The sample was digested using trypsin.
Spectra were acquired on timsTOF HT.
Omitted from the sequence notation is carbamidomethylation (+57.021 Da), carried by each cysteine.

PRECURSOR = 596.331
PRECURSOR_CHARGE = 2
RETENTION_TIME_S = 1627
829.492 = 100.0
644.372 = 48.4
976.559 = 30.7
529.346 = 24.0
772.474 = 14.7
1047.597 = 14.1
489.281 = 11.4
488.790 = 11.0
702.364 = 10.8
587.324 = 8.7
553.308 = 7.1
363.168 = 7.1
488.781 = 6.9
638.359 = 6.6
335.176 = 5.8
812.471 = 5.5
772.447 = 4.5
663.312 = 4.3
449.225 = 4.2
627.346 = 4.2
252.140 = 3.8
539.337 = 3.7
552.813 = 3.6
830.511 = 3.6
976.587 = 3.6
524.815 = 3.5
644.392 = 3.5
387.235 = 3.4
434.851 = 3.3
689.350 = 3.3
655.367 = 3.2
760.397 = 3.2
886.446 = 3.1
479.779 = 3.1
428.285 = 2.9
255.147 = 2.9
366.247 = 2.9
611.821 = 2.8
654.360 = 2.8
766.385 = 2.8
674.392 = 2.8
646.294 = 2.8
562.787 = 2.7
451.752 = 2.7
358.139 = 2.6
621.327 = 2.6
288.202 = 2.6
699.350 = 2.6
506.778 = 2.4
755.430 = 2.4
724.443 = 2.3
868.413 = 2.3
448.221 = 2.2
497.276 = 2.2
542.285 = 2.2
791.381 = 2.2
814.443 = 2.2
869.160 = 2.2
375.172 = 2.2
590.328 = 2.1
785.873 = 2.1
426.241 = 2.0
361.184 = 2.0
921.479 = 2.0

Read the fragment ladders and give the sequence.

Precursor: m/z 596.331; charge: 2+; neutral mass: 1190.647 Da.

y ladder, starting at 19.018 for water plus a proton, read from the C-terminus:
y2 288.202: +269.184 = a gap that fits L/I + R (order open)
y4 529.346: +241.144 = a gap that fits L/I + Q (order open)
y5 644.372: +115.026 = D
y6 772.474: +128.102 = K
y7 829.492: +57.018 = G
y8 976.559: +147.067 = F
y9 1047.597: +71.038 = A
Between the last y ion and the whole peptide (MH+): 144.06 = a gap that fits G + S (order open)

Stepping through the b ions from the N-terminus, beginning from a proton (1.007):
b? 363.168: +362.161 = a gap that this step does not resolve
b? 663.312: +300.144 = a gap that this step does not resolve
b? 791.381: +128.069 = Q
Whole peptide (MH+, less water) minus the last b ion: 382.26 = a gap that this step does not resolve

Between the cleavages of b 791.381 and y 288.202, by the precursor mass: 113.08 = L/I

From these steps alone: [144.06 Da]AFGKDQL[269.184 Da]. Any L could be I.

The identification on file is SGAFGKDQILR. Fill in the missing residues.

SG accounts for the 144.06 gap (calc. 144.053).
LR accounts for the 269.184 gap (calc. 269.185).
Calculated mass 1190.641 Da; observed 1190.647 Da.

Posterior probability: 99%
Marked peaks: 288.202 -> y2 | 363.168 -> b4 | 448.221 -> internal-FGKD | 479.779 -> y8-H2O^2+ | 488.781 -> y8^2+ | 529.346 -> y4 | 552.813 -> y10^2+ | 587.324 -> parent-H2O^2+ | 627.346 -> y5-NH3 | 644.372 -> y5 | 646.294 -> b7-NH3 | 663.312 -> b7 | 755.430 -> y6-NH3 | 772.474 -> y6 | 791.381 -> b8 | 812.471 -> y7-NH3 | 829.492 -> y7 | 886.446 -> b9-H2O | 976.559 -> y8 | 1047.597 -> y9